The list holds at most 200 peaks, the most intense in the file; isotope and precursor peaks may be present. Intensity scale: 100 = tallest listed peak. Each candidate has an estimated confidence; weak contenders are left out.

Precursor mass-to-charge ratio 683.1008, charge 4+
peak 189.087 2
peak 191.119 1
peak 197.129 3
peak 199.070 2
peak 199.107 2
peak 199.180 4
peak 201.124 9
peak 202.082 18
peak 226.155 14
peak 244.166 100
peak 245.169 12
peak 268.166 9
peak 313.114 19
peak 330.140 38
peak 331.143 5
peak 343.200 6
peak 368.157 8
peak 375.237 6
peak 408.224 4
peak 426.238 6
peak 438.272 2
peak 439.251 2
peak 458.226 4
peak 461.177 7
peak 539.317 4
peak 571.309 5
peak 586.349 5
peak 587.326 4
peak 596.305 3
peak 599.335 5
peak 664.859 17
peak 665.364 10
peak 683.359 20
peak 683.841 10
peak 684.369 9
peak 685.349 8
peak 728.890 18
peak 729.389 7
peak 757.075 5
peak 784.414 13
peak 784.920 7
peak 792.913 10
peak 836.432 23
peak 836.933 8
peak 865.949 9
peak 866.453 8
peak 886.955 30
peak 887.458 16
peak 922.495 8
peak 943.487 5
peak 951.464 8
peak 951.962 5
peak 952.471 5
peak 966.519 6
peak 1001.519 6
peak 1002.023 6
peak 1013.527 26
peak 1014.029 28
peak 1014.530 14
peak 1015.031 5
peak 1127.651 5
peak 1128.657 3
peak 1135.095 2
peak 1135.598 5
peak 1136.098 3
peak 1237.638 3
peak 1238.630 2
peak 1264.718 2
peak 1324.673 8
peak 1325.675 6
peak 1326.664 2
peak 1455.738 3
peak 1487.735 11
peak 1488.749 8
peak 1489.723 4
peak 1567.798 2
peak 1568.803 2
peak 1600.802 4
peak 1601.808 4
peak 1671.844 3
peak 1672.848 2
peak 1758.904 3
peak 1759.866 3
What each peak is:
y2 +PK	244.17
y5 +KVD	586.35
y10	1127.65
y11 +H	1264.72
y14 +SSE	1567.80
y14²⁺	784.41
y15²⁺ +Y	865.95
y16²⁺ +L	922.50
y18²⁺ +SA	1001.52
y21²⁺ +PGL	1135.10
y21³⁺	757.08
b2 +SN	202.08
b3 +Q	330.14
b4 +M	461.18
y2-H2O	226.16
b3-NH3	313.11
internal LS	201.12
internal PGL	268.17
internal PGLSAL	539.32
y2+i	245.17
b3+i	331.14
y14²⁺+i	784.92
y15²⁺+i	866.45
y18²⁺+i	1002.02
y10+i	1128.66
y21²⁺+i	1135.60
y21²⁺+2i	1136.10
y14+i	1568.80
ID: SNQMPGLSALYSSEHSLLLDKVDPK (prob. 90%)
Chemical formula: C119H193N31O40S; Precursor mass error: -0.0 ppm; Share of listed intensity explained: 44%; Backbone bonds with an ion: 11 of 24; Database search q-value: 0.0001; Protein match: DNA polymerase epsilon catalytic subunit A (Pole, Q9WVF7); Order not fixed by the main ion series: S1-N2, P5-L7, S8-A9, S12-E14, S16-D20, K21-D23, P24-K25

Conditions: Sample species: Mus musculus. For digestion, trypsin was used. MS instrument: Q Exactive HF-X | fragmentation: HCD.